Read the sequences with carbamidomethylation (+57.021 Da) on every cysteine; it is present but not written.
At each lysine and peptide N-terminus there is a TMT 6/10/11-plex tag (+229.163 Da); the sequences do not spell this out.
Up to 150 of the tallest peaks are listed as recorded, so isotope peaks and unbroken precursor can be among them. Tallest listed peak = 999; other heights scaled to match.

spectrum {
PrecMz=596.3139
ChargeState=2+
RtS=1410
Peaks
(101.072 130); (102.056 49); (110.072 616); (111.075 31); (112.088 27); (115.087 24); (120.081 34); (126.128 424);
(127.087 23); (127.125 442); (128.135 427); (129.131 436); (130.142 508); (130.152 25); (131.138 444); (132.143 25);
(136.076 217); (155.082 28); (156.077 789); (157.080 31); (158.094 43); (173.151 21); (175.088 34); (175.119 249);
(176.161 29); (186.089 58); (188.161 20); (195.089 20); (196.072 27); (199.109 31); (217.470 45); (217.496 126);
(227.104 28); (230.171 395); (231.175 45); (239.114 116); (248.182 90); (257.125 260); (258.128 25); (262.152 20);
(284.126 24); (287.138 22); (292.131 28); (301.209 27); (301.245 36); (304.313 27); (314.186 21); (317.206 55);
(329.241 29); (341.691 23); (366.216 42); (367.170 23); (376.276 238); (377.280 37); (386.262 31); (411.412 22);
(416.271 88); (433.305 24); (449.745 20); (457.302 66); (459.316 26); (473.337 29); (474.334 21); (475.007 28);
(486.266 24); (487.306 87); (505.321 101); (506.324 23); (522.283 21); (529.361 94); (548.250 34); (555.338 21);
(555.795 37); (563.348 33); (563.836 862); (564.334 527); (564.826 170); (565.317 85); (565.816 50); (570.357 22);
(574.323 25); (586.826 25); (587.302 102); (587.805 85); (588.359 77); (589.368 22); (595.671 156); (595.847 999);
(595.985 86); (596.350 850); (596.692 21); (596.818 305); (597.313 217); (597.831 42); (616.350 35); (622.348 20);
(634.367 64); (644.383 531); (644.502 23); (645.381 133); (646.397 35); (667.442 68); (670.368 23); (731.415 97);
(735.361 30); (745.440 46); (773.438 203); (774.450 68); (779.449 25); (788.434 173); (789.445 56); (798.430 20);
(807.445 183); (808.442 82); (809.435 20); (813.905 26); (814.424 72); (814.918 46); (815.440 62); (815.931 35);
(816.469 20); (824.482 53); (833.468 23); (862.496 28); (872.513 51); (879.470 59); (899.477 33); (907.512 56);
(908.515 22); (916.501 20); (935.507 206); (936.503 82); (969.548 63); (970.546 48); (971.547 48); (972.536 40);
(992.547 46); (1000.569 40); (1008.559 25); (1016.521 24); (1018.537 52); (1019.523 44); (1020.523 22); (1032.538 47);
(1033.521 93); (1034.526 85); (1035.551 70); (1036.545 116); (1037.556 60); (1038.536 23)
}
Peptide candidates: {"SVIDYQTH": "99%"}
Calculated mass: 1190.6134 Da
Explained intensity: 46%
Cleavages seen: 7 of 7
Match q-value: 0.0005
From protein: Transmembrane emp24 domain-containing protein 7 (Tmed7, D3ZTX0)
Position in protein: 162-169
Organism: Rattus norvegicus
Cleavage: one end was not made by the enzyme
Residues whose order the peaks leave open: none
Assignments: 101.072 = immonium Q, 110.072 = immonium H, 111.075 = immonium H+i, 126.128 = reporter, 127.125 = reporter, 128.135 = reporter, 129.131 = reporter, 130.142 = reporter, 131.138 = reporter, 132.143 = reporter+i, 136.076 = immonium Y, 156.077 = y1, 157.080 = y1+i, 230.171 = tag ion, 231.175 = tag ion+i, 239.114 = y2-H2O, 257.125 = y2, 258.128 = y2+i, 317.206 = b1, 367.170 = y3-H2O, 416.271 = b2, 529.361 = b3, 548.250 = y4, 587.302 = precursor-H2O²⁺, 587.805 = precursor-H2O²⁺+i, 644.383 = b4, 645.381 = b4+i, 779.449 = a5, 807.445 = b5, 808.442 = b5+i, 907.512 = a6, 908.515 = a6+i, 935.507 = b6, 936.503 = b6+i, 1008.559 = a7, 1018.537 = b7-H2O, 1019.523 = b7-NH3, 1020.523 = b7-NH3+i, 1036.545 = b7, 1037.556 = b7+i

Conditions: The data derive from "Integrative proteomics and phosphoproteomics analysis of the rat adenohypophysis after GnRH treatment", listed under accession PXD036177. The sample derives from Rattus norvegicus. The sample: material: adenohypophysis; multiplexed conditions: negative control and GnRH (gonadorelin) treated. Proteins were digested with trypsin. MS/MS on Q Exactive HF, fragmentation by HCD.